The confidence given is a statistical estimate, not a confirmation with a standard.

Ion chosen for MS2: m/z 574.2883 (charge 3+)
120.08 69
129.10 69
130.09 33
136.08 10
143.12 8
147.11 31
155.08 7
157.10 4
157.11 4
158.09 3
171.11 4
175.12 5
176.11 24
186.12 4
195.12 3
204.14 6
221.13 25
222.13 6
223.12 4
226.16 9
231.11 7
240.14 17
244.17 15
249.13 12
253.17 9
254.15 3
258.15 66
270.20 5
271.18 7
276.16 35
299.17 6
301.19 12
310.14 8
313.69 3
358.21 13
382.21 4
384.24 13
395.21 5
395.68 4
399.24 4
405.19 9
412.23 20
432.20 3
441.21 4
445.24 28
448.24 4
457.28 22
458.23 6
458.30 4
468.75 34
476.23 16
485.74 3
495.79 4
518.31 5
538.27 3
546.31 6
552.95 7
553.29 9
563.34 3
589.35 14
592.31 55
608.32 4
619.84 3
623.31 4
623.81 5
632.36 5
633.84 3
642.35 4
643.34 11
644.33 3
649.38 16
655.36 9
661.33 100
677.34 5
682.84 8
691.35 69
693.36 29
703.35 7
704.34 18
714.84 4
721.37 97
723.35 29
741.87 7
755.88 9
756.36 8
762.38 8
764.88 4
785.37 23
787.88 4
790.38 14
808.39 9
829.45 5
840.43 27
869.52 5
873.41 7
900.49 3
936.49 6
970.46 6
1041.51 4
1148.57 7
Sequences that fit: {"RM[Oxidation]TAPPDLREFDEK": "90%"}
Elemental formula: C73H117N21O25S; Calculated monoisotopic mass: 1719.8250 Da; Matched intensity: 42%; Source protein: ATP-dependent Clp protease ATP-binding subunit ClpC1 (clpC1, A0R574); Residues: 414-427; Taxon: Mycolicibacterium smegmatis; Observed mass: 1719.843 Da; Order taken from the database: R1-T3, P6-D7, L8-D12
Fragment annotation:
147.11  y1+ +K
276.16  y2+ +E
936.49  y7+
468.75  y7++
1148.57  y9+ +PD
623.31  y10++ +P
405.19  b3+ +RM[Oxidation]T
476.23  b4+ +A
785.37  b7+ +PPD
723.35  b12++
787.88  b13++ +E
129.10  y1-H2O+
130.09  y1-NH3+
258.15  y2-H2O+
412.23  b4-CH4SO+
721.37  b7-CH4SO+
714.84  b12-NH3++
448.24  a4+
552.95  precursor-CH4SO+++
310.14  internal-PPD
399.24  internal-LRE
546.31  internal-LREF
120.08  F immonium
553.29  precursor-CH4SO+++ 13C
623.81  y10++ 13C

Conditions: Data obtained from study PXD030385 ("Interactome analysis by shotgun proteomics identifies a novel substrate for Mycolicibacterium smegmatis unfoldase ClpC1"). Derived from Mycolicibacterium smegmatis MC2 155. Anti-FLAG co-IP, SDS-PAGE, in-gel DTT/iodoacetamide and trypsin digestion, C18 desalting; Ultimate 3000 nano-LC, 150-min gradient, Q Exactive Orbitrap, data-dependent top10 HCD. Sample details: strain: MC2155; treatment: anti-FLAG co-immunoprecipitation. Protease: trypsin. The data come from Q Exactive.